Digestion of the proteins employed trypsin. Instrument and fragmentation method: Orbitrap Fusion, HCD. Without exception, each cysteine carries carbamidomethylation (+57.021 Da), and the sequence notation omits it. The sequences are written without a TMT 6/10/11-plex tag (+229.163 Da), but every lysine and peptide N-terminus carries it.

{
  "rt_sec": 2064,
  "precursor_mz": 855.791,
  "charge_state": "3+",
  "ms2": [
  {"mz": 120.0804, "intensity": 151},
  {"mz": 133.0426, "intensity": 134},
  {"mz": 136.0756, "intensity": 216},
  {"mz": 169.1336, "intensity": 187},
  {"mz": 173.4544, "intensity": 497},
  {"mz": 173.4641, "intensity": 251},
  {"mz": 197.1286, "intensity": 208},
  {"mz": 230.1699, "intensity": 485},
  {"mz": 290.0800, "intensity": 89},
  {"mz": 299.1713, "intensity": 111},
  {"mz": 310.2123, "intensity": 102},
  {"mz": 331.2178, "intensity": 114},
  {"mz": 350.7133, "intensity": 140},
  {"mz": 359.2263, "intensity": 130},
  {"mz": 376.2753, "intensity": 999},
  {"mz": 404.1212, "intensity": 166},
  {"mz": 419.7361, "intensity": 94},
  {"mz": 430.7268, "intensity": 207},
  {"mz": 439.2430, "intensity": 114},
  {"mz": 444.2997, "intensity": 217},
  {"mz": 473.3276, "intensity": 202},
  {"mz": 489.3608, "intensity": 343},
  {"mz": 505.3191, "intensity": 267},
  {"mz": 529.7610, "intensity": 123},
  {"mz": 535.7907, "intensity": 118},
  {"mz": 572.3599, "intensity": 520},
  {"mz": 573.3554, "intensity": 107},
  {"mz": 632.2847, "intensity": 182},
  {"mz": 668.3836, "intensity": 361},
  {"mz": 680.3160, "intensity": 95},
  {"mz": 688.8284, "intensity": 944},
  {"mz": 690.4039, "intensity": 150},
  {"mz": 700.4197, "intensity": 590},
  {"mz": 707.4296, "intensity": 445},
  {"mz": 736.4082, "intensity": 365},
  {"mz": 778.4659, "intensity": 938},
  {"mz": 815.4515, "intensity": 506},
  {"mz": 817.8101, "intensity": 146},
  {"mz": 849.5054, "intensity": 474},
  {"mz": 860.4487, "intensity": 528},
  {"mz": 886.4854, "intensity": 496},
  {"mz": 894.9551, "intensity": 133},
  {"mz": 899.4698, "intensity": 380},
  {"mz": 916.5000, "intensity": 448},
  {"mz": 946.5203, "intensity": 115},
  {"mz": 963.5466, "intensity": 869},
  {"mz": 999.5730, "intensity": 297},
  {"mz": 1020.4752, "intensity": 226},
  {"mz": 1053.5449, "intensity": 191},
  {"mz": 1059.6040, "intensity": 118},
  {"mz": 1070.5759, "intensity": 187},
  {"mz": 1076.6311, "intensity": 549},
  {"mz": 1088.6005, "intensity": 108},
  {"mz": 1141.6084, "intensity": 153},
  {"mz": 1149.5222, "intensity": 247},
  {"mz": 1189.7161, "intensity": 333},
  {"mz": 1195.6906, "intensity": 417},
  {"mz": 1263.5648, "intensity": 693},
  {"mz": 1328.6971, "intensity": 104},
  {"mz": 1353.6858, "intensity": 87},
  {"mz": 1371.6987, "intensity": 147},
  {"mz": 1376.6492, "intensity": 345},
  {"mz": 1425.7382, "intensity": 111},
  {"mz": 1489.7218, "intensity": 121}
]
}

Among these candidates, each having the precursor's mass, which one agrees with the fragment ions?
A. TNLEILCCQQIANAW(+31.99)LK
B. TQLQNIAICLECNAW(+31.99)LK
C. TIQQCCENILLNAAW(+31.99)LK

Select C (TIQQCCENILLNAAW(+31.99)LK). Matched b and y fragment ions: 8 for A, 7 for B and 18 for C.

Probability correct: 90%
Fragment assignments: {"133.0426": "immonium C(cam)", "230.1699": "tag ion", "290.0800": "CE internal", "299.1713": "LNA internal", "331.2178": "b1+", "376.2753": "y1+", "404.1212": "CEN internal", "444.2997": "b2+", "489.3608": "y2+", "572.3599": "b3+", "690.4039": "y3-NH3+", "700.4197": "b4+", "707.4296": "y3+", "778.4659": "y4+", "849.5054": "y5+", "860.4487": "b5+", "946.5203": "y6-NH3+", "963.5466": "y6+", "1020.4752": "b6+", "1059.6040": "y7-NH3+", "1076.6311": "y7+", "1149.5222": "b7+", "1189.7161": "y8+", "1263.5648": "b8+", "1376.6492": "b9+", "1489.7218": "b10+"}